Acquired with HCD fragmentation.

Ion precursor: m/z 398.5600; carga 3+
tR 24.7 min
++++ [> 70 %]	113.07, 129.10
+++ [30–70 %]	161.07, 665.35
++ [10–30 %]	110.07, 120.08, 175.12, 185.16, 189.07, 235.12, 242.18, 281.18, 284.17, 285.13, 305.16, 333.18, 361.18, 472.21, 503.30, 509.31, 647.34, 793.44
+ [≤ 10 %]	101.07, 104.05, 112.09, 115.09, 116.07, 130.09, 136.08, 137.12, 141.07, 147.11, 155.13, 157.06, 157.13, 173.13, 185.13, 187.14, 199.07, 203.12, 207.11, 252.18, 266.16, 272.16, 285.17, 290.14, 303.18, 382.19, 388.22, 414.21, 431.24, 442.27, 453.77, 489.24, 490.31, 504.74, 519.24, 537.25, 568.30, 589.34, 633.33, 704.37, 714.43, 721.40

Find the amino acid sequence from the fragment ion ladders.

The precursor has m/z 398.5600 and charge 3+, which gives a neutral mass of 1192.658 Da.

y series | from C-terminus | start H2O + H+ (19.018):
y1 147.11: +128.09 = K
y2 284.17: +137.06 = H
y3 431.24: +147.07 = F
y4 568.30: +137.06 = H
y5 665.35: +97.05 = P
y6 793.44: +128.09 = K
From the last y ion up to MH+: 400.23 = a stretch of undetermined residues

Combined: {400.23}KPHFHK. These steps give only the mass of each gap.

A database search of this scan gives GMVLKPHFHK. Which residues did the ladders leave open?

400.23 = GMVL (calculated 400.214)
The whole peptide comes to 1192.654 Da, against 1192.658 measured.

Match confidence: 90%
Annotated peaks: 104.05 [M immonium]; 110.07 [H immonium]; 120.08 [F immonium]; 129.10 [y1-H2O]; 130.09 [y1-NH3]; 147.11 [y1]; 161.07 [a2]; 189.07 [b2]; 266.16 [y2-H2O]; 284.17 [y2]; 333.18 [y5++]; 382.19 [PHF internal]; 414.21 [y3-NH3]; 431.24 [y3]; 453.77 [y7++]; 503.30 [y8++]; 519.24 [PHFH internal]; 568.30 [y4]; 665.35 [y5]; 793.44 [y6]